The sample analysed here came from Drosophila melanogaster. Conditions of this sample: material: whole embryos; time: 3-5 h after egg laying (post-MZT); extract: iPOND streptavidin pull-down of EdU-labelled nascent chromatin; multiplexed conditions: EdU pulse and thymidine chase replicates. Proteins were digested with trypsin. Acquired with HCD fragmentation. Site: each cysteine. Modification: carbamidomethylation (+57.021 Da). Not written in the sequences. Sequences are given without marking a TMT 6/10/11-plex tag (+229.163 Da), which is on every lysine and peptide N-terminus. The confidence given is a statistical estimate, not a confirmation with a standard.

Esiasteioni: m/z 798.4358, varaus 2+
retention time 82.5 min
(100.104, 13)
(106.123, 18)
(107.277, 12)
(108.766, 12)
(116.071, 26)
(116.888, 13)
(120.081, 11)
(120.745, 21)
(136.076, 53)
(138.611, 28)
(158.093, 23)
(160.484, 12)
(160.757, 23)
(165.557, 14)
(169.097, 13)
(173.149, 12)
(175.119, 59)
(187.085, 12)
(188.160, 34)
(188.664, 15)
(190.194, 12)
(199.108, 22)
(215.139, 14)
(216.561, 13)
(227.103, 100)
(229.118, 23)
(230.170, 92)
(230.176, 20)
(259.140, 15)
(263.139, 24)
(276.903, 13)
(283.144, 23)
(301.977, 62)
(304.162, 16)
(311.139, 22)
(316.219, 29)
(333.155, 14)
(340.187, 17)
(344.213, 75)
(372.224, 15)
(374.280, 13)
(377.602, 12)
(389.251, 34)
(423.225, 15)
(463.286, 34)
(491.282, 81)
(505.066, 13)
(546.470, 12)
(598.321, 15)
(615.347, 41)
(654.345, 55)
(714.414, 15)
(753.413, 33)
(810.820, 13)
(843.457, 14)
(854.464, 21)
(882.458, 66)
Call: NFYVEVPELTR
Certainty: confident
Formula: C71[13C]4H115N16[15N]O21; Theoretical neutral mass: 1594.8558 Da; Share of listed intensity explained: 67%; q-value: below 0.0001
Interpreted peaks: 175.12 (y1); 389.25 (y3); 615.35 (y5); 714.41 (y6); 843.46 (y7); 344.21 (b1); 491.28 (b2); 654.35 (b3); 753.41 (b4); 882.46 (b5); 158.09 (y1-NH3); 259.14 (y2-NH3); 372.22 (y3-NH3); 598.32 (y5-NH3); 316.22 (a1); 463.29 (a2); 854.46 (a5); 199.11 (internal PE-CO); 215.14 (internal LT); 227.10 (internal PE); 229.12 (internal VE); 263.14 (internal YV); 283.14 (internal FY-CO); 311.14 (internal FY); 340.19 (internal PEL); 120.08 (Imm-F); 136.08 (Imm-Y); 230.17 (whole tag)